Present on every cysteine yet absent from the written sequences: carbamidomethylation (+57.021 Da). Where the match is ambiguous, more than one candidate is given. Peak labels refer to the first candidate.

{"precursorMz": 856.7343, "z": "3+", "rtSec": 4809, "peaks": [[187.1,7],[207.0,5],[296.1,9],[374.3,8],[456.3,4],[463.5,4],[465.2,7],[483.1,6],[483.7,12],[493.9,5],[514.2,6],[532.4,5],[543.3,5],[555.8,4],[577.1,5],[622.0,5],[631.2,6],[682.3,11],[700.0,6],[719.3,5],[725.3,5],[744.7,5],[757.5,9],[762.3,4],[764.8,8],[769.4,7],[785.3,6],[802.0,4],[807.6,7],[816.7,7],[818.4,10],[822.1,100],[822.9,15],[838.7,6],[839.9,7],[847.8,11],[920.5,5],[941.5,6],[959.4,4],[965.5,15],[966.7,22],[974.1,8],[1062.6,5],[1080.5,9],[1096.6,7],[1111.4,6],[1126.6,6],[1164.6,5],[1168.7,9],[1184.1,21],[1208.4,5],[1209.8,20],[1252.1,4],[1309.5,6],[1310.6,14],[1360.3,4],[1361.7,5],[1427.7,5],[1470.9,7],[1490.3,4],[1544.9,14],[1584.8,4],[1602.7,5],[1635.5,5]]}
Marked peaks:
965.5  y_7
682.3  y_5
757.5  b_7
1080.5  y_8
764.8  y_20-H2O³⁺
514.2  b_5
1602.7  b_15
622.0  b_12-H2O²⁺
1208.4  y_9
744.7  b_14²⁺
1584.8  b_15-H2O
802.0  b_15²⁺
Match: EKKGAQDPTAFSVQDPWFCEAR picked at isotope +1 (very likely)
Elemental formula: C113H167N31O36S
Calculated mass: 2566.1911 Da
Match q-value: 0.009
Source protein: Lysine-rich nucleolar protein 1 (KNOP1, Q1ED39)
Position in protein: 154-175
Species: Homo sapiens
Observed mass: 2567.181 Da (M+1 peak)
Order not shown by the fragments: E1-A5, Q6-D7, P8-V13, P16-W17, F18-R22

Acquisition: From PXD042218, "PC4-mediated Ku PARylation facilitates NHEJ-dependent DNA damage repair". The sample comes from Homo sapiens. Digestion: trypsin. Acquisition details: instrument Orbitrap Fusion, fragmentation HCD. MS2 resolution: low (0.5 m/z tolerance).